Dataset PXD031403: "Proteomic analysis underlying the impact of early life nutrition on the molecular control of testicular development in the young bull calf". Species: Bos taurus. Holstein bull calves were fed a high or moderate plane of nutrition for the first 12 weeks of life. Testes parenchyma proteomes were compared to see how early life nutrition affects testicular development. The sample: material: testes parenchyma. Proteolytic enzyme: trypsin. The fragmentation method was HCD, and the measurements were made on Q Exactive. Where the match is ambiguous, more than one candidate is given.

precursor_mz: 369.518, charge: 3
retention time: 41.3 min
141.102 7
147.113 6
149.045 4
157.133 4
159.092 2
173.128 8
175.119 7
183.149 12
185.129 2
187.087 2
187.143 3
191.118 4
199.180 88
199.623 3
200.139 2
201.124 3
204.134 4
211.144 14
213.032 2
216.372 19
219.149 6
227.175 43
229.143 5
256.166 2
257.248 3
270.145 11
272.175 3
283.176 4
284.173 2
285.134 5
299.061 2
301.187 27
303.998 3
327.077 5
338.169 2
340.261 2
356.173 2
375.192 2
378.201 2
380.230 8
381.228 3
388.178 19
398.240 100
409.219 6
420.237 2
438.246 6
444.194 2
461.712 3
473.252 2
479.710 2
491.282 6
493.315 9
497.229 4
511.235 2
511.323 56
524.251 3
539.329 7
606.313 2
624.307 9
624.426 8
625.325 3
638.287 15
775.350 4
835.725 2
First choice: LAFHNDSFR
Confidence: 90%
Calculated monoisotopic mass: 1105.5305 Da
Intensity explained: 11%
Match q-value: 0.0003
Protein: Vacuolar protein sorting 13 homolog C (VPS13C, E1BPX1)
Position in protein: 1958-1966
Order taken from the database: S7-F8
Ions assigned: 175.119: y1, 409.219: y3, 524.251: y4, 638.287: y5, 775.350: y6, 388.178: y6^2, 461.712: y7^2, 497.229: y8^2, 185.129: b2, 157.133: a2